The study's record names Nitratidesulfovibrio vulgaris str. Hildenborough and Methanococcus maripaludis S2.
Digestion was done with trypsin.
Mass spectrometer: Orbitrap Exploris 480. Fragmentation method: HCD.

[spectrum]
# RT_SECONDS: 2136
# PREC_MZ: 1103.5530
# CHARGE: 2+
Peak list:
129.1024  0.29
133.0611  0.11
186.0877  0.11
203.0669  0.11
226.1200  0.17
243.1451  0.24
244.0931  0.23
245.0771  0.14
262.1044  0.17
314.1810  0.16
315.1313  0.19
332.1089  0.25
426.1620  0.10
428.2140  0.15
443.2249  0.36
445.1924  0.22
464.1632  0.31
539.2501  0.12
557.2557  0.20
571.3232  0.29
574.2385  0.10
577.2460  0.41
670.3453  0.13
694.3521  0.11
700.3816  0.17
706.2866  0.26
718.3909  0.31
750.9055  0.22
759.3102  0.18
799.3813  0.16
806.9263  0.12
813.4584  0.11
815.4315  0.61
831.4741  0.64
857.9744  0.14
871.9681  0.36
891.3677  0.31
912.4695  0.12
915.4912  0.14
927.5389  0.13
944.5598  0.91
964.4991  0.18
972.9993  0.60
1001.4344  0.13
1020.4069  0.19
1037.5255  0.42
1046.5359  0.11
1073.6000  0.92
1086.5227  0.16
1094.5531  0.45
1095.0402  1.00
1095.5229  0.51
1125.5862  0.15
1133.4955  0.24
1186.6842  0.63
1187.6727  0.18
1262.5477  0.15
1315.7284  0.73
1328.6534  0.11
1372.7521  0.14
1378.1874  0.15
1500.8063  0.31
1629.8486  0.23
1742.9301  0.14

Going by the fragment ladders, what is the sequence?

The precursor is at m/z 1103.5530, its charge is 2+, and its neutral mass is 2205.091 Da.

y series read C-terminus first; origin at water plus a proton (19.018):
y1 133.0611: +114.0433 = N
y2 262.1044: +129.0433 = E
y4 464.1632: +202.0588 = perhaps A + M, or C + V, or D + S (order unknown)
y5 577.2460: +113.0828 = L/I
y6 706.2866: +129.0406 = E
y8 891.3677: +185.0811 = perhaps A + N, or G + Q (order unknown)
y9 1020.4069: +129.0392 = E
y10 1133.4955: +113.0886 = L/I
y11 1262.5477: +129.0522 = E
Step from the final y ion to the whole peptide (MH+): 943.55 = an unassigned stretch

b-ion series, N-terminus onward, starting at 1.007 (a proton):
b2 243.1451: +242.1378 = perhaps E + L/I, or K + N (order unknown)
b3 314.1810: +71.0359 = A
b4 443.2249: +129.0439 = E
b5 571.3232: +128.0983 = K
b6 718.3909: +147.0677 = F
b7 831.4741: +113.0832 = L/I
b8 944.5598: +113.0857 = L/I
b9 1073.6000: +129.0402 = E
b10 1186.6842: +113.0842 = L/I
b11 1315.7284: +129.0442 = E
b12 1372.7521: +57.0237 = G
b13 1500.8063: +128.0542 = Q
b14 1629.8486: +129.0423 = E
b15 1742.9301: +113.0815 = L/I

These steps get as far as [gap 242.1378]AEKFLLELEGQEL[gap 202.0588]EN, leaving the gaps open. Leu and Ile weigh the same, so both are written L.

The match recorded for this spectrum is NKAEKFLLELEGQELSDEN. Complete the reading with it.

242.1378: NK, 242.138 by calculation
202.0588: SD, 202.059 by calculation
Calculated mass 2205.080 Da; observed 2205.091 Da.

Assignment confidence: 99%
Peak identities:
precursor-NH3++ 1095.0402
b9 1073.6000
b8 944.5598
b11 1315.7284
b7 831.4741
b10 1186.6842
b14++ 815.4315
b17++ 972.9993
precursor-H2O++ 1094.5531
b18++ 1037.5255
y5 577.2460
b4 443.2249
b15++ 871.9681
y8 891.3677
b6 718.3909
b13 1500.8063
y4 464.1632
b5 571.3232
y6 706.2866
int SDE 332.1089
y10 1133.4955
b2 243.1451
y2-H2O 244.0931
b14 1629.8486
b13++ 750.9055
int ELSD 445.1924
int EGQ 315.1313
y9 1020.4069
b17-NH3++ 964.4991
y2 262.1044
b6-H2O 700.3816
b2-NH3 226.1200
b3 314.1810
y11 1262.5477
int LEGQ 428.2140
b16++ 915.4912
b12 1372.7521
y2-NH3 245.0771
b15 1742.9301
b8-NH3 927.5389
b14-NH3++ 806.9263
int SD 203.0669
y18++ 1046.5359
y1 133.0611
int GQ 186.0877
b7-H2O 813.4584